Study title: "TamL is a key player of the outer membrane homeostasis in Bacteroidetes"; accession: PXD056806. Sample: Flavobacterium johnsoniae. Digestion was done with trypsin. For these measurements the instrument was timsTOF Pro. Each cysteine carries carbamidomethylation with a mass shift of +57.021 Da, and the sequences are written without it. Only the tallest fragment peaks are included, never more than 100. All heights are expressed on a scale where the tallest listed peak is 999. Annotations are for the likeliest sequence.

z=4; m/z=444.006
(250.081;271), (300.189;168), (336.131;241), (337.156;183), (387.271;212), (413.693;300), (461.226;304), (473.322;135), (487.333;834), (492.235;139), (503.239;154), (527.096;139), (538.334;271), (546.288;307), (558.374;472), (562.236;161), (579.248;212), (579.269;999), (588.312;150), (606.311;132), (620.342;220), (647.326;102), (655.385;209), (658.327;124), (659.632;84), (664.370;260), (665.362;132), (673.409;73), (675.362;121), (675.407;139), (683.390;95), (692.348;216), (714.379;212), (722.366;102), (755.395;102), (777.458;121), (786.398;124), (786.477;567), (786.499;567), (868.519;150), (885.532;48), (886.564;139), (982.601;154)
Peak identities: 487.333 y4+ | 558.374 y5+ +A | 673.409 y6+ +D | 786.477 y7+ +I | 982.601 y9+ +PV | 337.156 b3+ +AHQ | 579.269 b5+ +QN | 692.348 b6+ +I | 655.385 y6-H2O+ | 868.519 y8-NH3+ | 562.236 b5-NH3+
ID: AHQQNIVPVIDAALRK
Estimated confidence: 99%
PTMs: none | Elemental formula: C78H133N25O22 | Intensity explained: 41% | Taxon: Flavobacterium johnsoniae | Neutral mass: 1771.995 Da | Order not shown by the fragments: A1-Q3, Q4-N5, P8-V9, A13-K16